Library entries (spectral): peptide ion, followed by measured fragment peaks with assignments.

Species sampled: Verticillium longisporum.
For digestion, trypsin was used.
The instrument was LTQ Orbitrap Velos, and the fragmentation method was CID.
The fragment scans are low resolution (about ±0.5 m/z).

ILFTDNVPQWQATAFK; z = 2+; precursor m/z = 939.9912
1585.48	5%
1482.63	4%
1481.58	3%
1404.64	3% (y12)
1382.66	6%
1381.54	15%
1380.56	19%
1342.59	4% (b11)
1289.53	4% (y11)
1268.64	7%
1267.55	24%
1266.48	31%
1214.54	3% (b10)
1175.48	4% (y10)
1077.64	29% (y9 isotope)
1076.55	100% (y9)
1071.40	4%
1070.45	5%
922.60	10%
921.82	10%
851.36	4% (y7)
846.80	14%
827.13	6%
804.33	7% (b7 isotope)
803.31	30% (b7)
795.49	3%
787.56	3% (b7-NH3 isotope)
786.42	26% (b7-NH3)
785.34	17% (b7-H2O)
768.23	7%
665.40	4% (y6)
595.36	4%
594.28	5%
577.34	6%
576.29	3%
537.36	3% (y5)
520.49	3%
519.39	8%
480.25	6%
462.38	7%
How sure: near certain, 99%